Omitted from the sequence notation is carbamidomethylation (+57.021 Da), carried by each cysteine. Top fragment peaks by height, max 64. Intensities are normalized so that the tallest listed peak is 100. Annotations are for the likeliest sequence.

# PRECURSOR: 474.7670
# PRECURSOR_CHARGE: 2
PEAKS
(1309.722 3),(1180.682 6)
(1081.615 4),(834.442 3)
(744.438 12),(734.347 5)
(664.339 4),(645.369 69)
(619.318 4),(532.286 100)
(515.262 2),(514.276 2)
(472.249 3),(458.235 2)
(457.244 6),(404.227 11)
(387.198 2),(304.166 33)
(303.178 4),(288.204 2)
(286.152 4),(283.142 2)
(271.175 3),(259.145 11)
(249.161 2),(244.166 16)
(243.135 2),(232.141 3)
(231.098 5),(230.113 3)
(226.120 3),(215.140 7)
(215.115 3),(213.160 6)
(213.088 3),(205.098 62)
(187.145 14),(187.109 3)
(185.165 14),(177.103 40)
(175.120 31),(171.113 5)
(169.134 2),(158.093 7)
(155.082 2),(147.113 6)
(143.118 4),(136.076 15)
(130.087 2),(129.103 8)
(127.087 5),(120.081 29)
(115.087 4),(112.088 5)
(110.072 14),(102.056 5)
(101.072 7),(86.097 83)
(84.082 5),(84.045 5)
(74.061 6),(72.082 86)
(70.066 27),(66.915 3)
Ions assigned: 532.286: y(6), 72.082: immonium V, 86.097: immonium L/I, 645.369: y(7), 205.098: b(2), 177.103: a(2), 304.166: b(3), 175.120: y(1), 120.081: immonium F, 185.165: internal VL-CO, 744.438: y(8), 404.227: y(4), 158.093: y(1)-NH3, 213.160: internal VL, 74.061: immonium T, 171.113: internal LG, 112.088: immonium R-NH3, 143.118: internal LG-CO, 303.178: y(3), 230.113: internal GAT, 215.115: y(2)-NH3, 232.141: y(2), 514.276: y(6)-H2O, 458.235: y(5)-NH3, 515.262: y(6)-NH3, 387.198: y(4)-NH3
Putative peptide: GFVLGATAGR [95%]
Modifications: none; Error: +0.6 ppm; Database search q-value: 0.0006; Precursor neutral mass: 947.519 Da

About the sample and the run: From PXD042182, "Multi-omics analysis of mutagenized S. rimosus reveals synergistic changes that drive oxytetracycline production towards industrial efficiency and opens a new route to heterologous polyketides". Origin (species): Streptomyces rimosus subsp. rimosus. Sample details: material: cells. Cleavage enzyme: trypsin. The measurements were made on Q Exactive HF. Where isotope peaks gave a fragment's charge, it was converted to its singly charged m/z.